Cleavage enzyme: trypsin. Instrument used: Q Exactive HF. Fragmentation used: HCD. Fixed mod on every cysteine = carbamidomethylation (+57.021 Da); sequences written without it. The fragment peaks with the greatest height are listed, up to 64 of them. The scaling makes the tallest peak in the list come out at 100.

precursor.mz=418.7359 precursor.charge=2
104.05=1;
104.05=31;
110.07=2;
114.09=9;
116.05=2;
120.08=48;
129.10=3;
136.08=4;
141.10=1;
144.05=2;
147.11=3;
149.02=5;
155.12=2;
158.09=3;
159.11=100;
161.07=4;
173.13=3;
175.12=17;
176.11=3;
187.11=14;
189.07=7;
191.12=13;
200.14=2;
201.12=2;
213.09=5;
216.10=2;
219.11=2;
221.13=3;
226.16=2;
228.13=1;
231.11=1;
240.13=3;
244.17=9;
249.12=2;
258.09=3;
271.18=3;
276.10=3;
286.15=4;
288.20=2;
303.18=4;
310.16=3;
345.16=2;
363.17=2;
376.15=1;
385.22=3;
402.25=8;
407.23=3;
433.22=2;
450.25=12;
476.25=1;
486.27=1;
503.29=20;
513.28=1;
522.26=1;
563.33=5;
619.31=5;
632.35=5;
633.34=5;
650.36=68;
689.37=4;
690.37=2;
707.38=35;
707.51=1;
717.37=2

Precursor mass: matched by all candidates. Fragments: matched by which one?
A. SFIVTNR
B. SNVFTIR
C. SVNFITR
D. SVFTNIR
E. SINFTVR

SVFTNIR, listed as D.

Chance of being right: 98%
What each peak is: 120.08: immonium F, 158.09: y(1)-NH3, 159.11: a(2), 175.12: y(1), 187.11: b(2), 200.14: internal-NI-CO, 216.10: internal-TN, 221.13: internal-FT-CO, 228.13: internal-NI, 231.11: internal-FT-H2O, 249.12: internal-FT, 271.18: y(2)-NH3, 288.20: y(2), 345.16: internal-FTN-H2O, 363.17: internal-FTN, 385.22: y(3)-NH3, 402.25: y(3), 476.25: internal-FTNI, 486.27: y(4)-NH3, 503.29: y(4), 632.35: y(5)-H2O, 633.34: y(5)-NH3, 650.36: y(5)
Apparently also in the isolation window: MGSLFQR, 2+, precursor 419.72. Ions: 189.07: b(2), 276.10: b(3), 303.18: y(2), 450.25: y(3), 563.33: y(4), 707.38: y(6)